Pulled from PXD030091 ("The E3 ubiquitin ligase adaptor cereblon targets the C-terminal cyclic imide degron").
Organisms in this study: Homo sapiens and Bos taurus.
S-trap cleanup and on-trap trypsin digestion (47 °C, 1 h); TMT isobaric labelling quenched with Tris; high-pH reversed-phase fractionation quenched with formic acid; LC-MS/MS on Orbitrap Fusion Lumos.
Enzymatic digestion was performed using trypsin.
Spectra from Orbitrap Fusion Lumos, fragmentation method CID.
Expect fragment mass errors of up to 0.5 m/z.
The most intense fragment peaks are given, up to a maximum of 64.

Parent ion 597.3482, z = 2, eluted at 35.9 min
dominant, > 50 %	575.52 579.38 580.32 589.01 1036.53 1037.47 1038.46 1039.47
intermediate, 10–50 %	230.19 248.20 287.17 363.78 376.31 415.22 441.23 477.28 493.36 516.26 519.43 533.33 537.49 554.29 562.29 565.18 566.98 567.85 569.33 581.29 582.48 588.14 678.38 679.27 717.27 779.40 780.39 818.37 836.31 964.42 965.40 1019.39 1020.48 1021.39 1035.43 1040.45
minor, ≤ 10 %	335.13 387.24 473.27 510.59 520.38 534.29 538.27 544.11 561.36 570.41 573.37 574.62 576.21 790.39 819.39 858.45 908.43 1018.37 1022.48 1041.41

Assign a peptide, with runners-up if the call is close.
[+229.1629]-GQTSNTK[+229.1629]
Probability correct: 95%
Also possible: none

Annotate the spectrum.
779.40  y5
588.14  precursor-H2O^2
678.38  y4
376.31  y1
415.22  b2
818.37  b6
477.28  y2
717.27  b5
516.26  b3
679.27  y4+i
287.17  b1
780.39  y5+i
387.24  a2
790.39  a6
573.37  y3-H2O
819.39  b6+i

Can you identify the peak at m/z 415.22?
Identity of m/z 415.22: b2 - the first 2 residues (GQ), charge 1+.

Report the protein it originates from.
Protein ELYS (AHCTF1, Q8WYP5, Homo sapiens), residues 344 to 350.

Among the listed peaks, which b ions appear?
b1, b2, b3, b5 and b6.